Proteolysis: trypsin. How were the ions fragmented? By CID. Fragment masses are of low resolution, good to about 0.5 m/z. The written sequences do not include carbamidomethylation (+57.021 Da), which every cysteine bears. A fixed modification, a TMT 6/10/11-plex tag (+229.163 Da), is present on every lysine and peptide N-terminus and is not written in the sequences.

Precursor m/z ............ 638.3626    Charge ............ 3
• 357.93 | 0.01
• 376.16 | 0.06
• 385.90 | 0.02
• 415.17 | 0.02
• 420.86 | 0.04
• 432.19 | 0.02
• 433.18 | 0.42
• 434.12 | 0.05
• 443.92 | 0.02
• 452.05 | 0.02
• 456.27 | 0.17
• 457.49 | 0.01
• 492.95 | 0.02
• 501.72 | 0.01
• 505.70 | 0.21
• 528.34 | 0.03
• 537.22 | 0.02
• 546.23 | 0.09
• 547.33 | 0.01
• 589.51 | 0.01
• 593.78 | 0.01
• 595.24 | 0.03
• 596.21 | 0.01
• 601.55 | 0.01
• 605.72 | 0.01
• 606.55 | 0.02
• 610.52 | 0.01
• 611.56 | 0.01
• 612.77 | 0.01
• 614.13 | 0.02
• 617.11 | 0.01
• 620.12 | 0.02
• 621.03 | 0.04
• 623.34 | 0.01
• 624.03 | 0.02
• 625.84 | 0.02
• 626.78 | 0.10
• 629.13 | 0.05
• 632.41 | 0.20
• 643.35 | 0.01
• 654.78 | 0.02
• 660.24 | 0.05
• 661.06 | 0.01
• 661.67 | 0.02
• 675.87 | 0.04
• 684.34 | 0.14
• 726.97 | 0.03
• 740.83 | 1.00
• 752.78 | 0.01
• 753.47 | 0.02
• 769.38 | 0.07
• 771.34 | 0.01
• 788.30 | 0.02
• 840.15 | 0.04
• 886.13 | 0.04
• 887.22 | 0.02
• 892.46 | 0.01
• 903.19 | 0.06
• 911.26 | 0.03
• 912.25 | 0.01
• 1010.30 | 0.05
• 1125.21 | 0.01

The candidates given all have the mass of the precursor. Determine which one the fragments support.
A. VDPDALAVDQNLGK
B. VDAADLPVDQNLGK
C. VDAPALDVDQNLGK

Option A, VDPDALAVDQNLGK.

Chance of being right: 99%
Ion assignments: 376.16 [y1] | 433.18 [y2] | 434.12 [y2 isotope] | 443.92 [b2] | 452.05 [y6 2+] | 456.27 [b7 2+] | 505.70 [b8 2+] | 546.23 [y3] | 547.33 [y3 isotope] | 629.13 [y10 2+] | 632.41 [p-H2O 3+] | 660.24 [y4] | 661.06 [y4 isotope] | 684.34 [b11 2+] | 740.83 [b12 2+] | 769.38 [b13 2+] | 840.15 [b6] | 903.19 [y6] | 911.26 [b7] | 912.25 [b7 isotope] | 1010.30 [b8]